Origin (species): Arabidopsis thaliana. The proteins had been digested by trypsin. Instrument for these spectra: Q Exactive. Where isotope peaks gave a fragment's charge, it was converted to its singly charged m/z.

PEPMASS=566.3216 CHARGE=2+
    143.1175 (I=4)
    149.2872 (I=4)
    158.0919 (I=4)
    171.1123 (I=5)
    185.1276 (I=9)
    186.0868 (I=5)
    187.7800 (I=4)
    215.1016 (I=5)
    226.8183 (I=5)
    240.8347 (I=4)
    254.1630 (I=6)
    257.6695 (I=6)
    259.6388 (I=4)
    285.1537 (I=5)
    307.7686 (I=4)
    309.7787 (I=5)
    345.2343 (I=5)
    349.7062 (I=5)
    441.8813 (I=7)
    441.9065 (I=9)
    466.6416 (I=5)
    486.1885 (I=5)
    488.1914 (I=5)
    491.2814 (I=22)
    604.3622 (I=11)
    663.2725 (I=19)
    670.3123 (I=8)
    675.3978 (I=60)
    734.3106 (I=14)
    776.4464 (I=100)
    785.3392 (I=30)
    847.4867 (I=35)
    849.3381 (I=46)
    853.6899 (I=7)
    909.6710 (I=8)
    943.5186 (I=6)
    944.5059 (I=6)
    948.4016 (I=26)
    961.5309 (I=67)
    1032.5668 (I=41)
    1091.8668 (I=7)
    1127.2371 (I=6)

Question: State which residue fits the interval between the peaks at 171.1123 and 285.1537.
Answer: The observed gap, 114.0414, agrees with the residue mass of asparagine (N), 114.0429.

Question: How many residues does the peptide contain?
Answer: Peptide length = 12 residues.

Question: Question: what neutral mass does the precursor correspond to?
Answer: The expression (m/z − 1.00728) × 2 evaluates to 1130.629 Da.

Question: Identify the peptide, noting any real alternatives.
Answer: VANATAISSGIK
Assignment confidence: 0.99

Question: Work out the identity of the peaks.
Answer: 143.1175 is a2, 158.0919 is AN-CO internal, 171.1123 is b2, 185.1276 is AI internal, 186.0868 is AN internal, 285.1537 is b3, 491.2814 is y5, 604.3622 is y6, 675.3978 is y7, 776.4464 is y8, 847.4867 is y9, 943.5186 is y10-H2O, 944.5059 is y10-NH3, 961.5309 is y10, 1032.5668 is y11

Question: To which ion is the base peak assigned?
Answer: The peak at m/z 776.4464 comes from y8, that is, the last 8 residues (TAISSGIK), charge 1+.